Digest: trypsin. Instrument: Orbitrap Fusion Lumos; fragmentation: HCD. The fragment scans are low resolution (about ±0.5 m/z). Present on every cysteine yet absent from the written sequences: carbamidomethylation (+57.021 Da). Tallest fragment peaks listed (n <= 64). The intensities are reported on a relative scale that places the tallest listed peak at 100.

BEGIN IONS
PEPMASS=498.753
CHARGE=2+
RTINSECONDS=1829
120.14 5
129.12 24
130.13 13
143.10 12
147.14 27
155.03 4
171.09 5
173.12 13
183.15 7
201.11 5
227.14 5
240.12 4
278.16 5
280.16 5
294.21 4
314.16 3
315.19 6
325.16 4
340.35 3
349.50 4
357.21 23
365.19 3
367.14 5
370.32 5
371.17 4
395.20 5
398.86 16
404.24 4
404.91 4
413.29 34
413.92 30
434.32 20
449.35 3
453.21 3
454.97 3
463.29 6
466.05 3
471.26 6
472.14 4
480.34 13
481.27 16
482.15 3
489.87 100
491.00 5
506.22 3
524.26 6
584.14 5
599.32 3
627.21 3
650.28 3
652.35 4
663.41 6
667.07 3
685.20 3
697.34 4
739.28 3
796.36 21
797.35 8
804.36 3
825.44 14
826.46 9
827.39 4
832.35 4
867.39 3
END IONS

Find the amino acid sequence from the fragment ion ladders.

The precursor's neutral mass is 995.491 Da, given m/z 498.753 and charge 2+.

From the C-terminus, the y series, with water plus one proton (19.018) as its origin:
y1 147.14: +128.12 = K/Q
y2 294.21: +147.07 = F
y3 395.20: +100.99 = T
y4 524.26: +129.06 = E
y5 652.35: +128.09 = K/Q
y7 796.36: +144.01 = a gap that could be G + S
y8 867.39: +71.03 = A
Step from the last y ion to MH+: 129.11 = E

Together the steps give EA(144.01 Da)(K/Q)ETF(K/Q), with each open stretch written as its mass.

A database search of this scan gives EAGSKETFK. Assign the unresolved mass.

144.01 Da is GS, whose residues add up to 144.053.
Whole peptide: calculated 995.492 Da, measured 995.491.

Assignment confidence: 0.99
Annotation: {"120.14": "F immonium", "129.12": "y(1)-H2O", "147.14": "y(1)", "173.12": "a(2)", "183.15": "b(2)-H2O", "201.11": "b(2)", "240.12": "b(3)-H2O", "294.21": "y(2)", "395.20": "y(3)", "398.86": "y(7)(2+)", "434.32": "y(8)(2+)", "489.87": "prec-H2O(2+)", "506.22": "y(4)-H2O", "524.26": "y(4)", "652.35": "y(5)", "796.36": "y(7)", "797.35": "y(7) M+1", "832.35": "b(8)-H2O", "867.39": "y(8)"}